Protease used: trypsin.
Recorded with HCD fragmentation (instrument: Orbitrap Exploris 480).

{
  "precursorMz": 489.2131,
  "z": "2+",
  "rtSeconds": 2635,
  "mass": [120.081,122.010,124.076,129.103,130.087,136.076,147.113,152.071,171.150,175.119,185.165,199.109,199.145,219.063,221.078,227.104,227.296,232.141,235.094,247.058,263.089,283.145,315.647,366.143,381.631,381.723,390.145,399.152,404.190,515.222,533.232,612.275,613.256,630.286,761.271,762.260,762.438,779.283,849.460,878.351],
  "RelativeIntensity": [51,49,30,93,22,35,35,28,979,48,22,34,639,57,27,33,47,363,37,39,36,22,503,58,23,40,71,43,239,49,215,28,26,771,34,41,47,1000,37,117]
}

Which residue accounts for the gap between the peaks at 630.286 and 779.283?
The gap equals 148.997 and corresponds to cysteine (C) with methylthio (MMTS) blocking, which has a residue mass of 148.997.

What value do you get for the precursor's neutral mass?
Multiplying (m/z − 1.00728) by 2 gives a neutral mass of 976.412 Da.

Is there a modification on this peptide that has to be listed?
Reportable modification: yes; methylthio (MMTS) blocking on C3.

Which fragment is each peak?
175.119 y1 | 232.141 y2 | 404.190 y4 | 533.232 y5 | 630.286 y6 | 315.647 y6++ | 779.283 y7 | 390.145 y7++ | 878.351 y8 | 199.145 b2 | 515.222 y5-H2O | 612.275 y6-H2O | 761.271 y7-H2O | 762.260 y7-NH3 | 381.631 y7-NH3++ | 171.150 a2 | 199.109 int. PE-CO | 219.063 int. C(mmts)P-CO | 227.104 int. PE | 247.058 int. C(mmts)P | 399.152 int. PEGD

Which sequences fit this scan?
VVC(mmts)PEGDGR
Confidence: firm

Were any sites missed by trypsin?
It has none.

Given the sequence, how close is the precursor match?
Calculated m/z 489.2126 implies an error of +1.0 ppm.

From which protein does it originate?
Protease 1 (P15636, Achromobacter lyticus), residues 215 to 223.